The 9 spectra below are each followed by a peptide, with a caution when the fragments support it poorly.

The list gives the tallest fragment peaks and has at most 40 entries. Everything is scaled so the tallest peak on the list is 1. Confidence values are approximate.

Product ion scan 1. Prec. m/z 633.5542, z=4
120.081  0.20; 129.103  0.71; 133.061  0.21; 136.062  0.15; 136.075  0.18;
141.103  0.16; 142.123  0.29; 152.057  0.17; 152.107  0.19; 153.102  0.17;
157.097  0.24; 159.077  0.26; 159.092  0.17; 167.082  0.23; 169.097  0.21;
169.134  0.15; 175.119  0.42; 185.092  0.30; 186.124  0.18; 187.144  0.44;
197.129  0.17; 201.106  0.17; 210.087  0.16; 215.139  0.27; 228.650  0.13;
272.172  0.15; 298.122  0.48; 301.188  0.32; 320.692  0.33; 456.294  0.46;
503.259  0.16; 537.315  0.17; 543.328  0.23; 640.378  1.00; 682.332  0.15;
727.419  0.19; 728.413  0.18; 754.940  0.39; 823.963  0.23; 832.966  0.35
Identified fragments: no ion series assigned
Proposed sequence: no peptide assigned

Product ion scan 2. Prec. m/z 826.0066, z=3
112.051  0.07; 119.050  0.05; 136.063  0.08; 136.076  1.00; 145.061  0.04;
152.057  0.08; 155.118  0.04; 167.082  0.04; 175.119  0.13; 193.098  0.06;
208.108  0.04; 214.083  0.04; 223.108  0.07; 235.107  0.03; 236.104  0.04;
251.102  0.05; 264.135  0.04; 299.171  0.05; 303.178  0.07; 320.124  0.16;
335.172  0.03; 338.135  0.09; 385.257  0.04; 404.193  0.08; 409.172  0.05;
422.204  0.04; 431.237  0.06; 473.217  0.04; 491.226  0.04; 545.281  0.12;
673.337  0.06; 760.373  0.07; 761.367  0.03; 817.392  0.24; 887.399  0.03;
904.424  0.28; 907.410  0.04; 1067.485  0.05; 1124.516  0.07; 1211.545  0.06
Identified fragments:
imm(Y): 136.076
int. SG: 145.061
y1: 175.119
int. SY-CO: 223.108
int. YA: 235.107
int. SY: 251.102
y2: 303.178
b3-H2O: 320.124
b3: 338.135
b4: 409.172
y3: 431.237
y4: 545.281
y5: 673.337
y6: 760.373
y6 M+1: 761.367
y7: 817.392
y8-NH3: 887.399
y8: 904.424
y17++: 907.410
y9: 1067.485
y10: 1124.516
y11: 1211.545
Proposed sequence: SSYASS[Phospho]PPASSYSGYSGSQNQQR, moderate / SSYAS[Phospho]SPPASSYSGYSGSQNQQR, very weak
Same sequence; the site is what is uncertain.

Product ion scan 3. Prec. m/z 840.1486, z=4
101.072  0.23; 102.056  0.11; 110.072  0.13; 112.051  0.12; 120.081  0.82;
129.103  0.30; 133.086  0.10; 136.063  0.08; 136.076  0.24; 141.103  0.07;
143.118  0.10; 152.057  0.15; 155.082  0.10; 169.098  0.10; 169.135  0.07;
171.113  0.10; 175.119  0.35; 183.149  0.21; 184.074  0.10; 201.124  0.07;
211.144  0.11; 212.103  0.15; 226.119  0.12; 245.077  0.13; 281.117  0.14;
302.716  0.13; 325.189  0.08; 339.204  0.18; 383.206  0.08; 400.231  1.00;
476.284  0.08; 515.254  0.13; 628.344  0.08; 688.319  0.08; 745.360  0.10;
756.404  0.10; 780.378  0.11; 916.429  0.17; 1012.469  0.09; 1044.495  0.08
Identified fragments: no ion series assigned
Proposed sequence: unassigned

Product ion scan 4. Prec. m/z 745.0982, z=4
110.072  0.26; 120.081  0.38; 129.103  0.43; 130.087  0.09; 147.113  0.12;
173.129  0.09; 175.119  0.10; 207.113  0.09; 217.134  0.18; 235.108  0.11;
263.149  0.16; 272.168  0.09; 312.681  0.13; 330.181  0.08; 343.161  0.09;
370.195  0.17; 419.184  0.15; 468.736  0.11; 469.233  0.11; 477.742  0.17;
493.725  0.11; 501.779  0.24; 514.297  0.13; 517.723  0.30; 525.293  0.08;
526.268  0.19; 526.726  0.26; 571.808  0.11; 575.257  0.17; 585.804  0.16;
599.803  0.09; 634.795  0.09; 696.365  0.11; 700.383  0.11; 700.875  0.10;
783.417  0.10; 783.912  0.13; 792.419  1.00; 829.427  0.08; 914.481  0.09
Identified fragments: no ion series assigned
Proposed sequence: no confident match

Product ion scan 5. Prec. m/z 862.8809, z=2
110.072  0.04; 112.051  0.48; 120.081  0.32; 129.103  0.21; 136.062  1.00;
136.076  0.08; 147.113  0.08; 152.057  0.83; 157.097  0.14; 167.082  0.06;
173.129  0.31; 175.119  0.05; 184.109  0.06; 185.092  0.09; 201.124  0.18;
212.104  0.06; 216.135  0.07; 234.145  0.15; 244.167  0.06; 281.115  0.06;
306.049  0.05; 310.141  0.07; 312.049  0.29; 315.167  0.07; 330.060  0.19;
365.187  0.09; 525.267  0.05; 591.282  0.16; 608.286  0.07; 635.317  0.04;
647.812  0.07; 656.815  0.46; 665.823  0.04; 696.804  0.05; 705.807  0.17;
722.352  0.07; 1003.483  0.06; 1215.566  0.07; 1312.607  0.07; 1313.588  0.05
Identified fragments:
y1-H2O: 129.103
y1: 147.113
a2: 173.129
b2: 201.124
y2-H2O: 216.135
y2: 234.145
int. PPD: 310.141
b3: 315.167
y3: 365.187
int. PPDSK: 525.267
y5: 591.282
y11-H3PO4++: 608.286
y12-H3PO4++: 656.815
y12-H2O++: 696.804
y12++: 705.807
y9-H3PO4: 1003.483
y11-H3PO4: 1215.566
y12-H3PO4: 1312.607
Proposed sequence: SLNPPDSKQS[Phospho]PEMSK, strong / SLNPPDS[Phospho]KQSPEMSK, very weak
Same sequence; the site is what is uncertain.

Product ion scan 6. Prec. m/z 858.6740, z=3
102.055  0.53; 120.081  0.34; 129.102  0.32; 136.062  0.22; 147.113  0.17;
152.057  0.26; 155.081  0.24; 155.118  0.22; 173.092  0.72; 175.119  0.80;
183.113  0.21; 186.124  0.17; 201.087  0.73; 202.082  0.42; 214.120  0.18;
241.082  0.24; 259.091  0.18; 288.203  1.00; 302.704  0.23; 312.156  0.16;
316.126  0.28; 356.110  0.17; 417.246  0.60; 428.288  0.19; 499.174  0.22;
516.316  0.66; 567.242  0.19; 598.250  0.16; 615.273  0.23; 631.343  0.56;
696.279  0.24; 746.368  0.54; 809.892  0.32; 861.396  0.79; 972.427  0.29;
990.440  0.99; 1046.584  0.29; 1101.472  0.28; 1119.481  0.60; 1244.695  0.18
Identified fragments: no ion series assigned
Proposed sequence: not identified

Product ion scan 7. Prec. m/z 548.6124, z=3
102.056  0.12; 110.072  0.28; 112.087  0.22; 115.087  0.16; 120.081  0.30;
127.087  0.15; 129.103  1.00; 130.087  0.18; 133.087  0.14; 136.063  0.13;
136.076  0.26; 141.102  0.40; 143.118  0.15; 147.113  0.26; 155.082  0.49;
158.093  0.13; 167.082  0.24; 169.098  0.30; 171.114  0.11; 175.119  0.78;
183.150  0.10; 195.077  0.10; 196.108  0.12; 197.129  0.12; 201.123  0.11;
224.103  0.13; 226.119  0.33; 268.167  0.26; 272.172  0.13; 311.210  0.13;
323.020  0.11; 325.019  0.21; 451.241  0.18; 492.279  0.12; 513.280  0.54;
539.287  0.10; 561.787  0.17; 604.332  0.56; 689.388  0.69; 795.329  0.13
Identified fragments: no ion series assigned
Proposed sequence: not identified

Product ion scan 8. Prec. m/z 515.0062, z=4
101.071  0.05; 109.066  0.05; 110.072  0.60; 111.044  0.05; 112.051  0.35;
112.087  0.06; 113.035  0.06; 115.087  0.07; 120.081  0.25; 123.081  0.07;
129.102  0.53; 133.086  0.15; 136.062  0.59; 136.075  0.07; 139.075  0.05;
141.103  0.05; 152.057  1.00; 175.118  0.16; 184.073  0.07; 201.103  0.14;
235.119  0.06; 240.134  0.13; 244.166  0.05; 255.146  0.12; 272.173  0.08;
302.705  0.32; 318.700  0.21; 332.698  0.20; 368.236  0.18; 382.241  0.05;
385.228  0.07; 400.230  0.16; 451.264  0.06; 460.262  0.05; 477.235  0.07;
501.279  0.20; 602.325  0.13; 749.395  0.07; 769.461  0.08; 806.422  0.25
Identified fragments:
imm(H): 110.072
imm(R-NH3): 112.087
imm(F): 120.081
y1: 175.118
y2-NH3: 255.146
y2: 272.173
b5++: 332.698
y4: 400.230
b8-H3PO4++: 460.262
y5: 501.279
y6: 602.325
y7: 749.395
y8: 806.422
Proposed sequence: RKLEHVSS[Phospho]PHGFTTGAPR, moderate / RKLEHVS[Phospho]SPHGFTTGAPR, very weak
Same sequence; the site is what is uncertain.

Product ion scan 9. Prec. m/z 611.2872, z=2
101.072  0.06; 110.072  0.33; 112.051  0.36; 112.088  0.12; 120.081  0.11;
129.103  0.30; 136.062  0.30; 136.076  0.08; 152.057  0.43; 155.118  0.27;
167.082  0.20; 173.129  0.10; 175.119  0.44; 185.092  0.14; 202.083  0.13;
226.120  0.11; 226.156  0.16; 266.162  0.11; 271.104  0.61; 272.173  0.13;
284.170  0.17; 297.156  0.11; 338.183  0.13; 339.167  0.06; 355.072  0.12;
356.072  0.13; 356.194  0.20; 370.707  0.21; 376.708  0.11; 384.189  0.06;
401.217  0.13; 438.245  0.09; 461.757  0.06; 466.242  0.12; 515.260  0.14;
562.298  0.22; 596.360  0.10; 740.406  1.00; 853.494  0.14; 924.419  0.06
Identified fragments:
imm(R-NH3): 112.088
y1: 175.119
b2: 202.083
int. PK: 226.156
b3-H3PO4: 271.104
y6++: 370.707
b4-H3PO4: 384.189
y3: 401.217
y8-H3PO4++: 461.757
y4: 515.260
parent-H3PO4++: 562.298
y6: 740.406
y7: 853.494
Proposed sequence: SNS[Phospho]IPKNPER, very strong

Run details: Material from Neurospora crassa was analysed. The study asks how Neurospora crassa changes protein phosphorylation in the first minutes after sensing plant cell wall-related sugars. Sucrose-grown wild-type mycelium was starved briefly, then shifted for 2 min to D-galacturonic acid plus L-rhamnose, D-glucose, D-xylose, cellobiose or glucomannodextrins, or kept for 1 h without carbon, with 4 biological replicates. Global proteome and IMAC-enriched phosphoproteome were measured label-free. Mycelia lysed, reduced, alkylated, trypsin digested, C18 desalted; 200 µg peptides enriched for phosphopeptides by Fe3+-NTA IMAC; label-free LC-MS/MS on Q Exactive (HF) for global and phospho-proteome.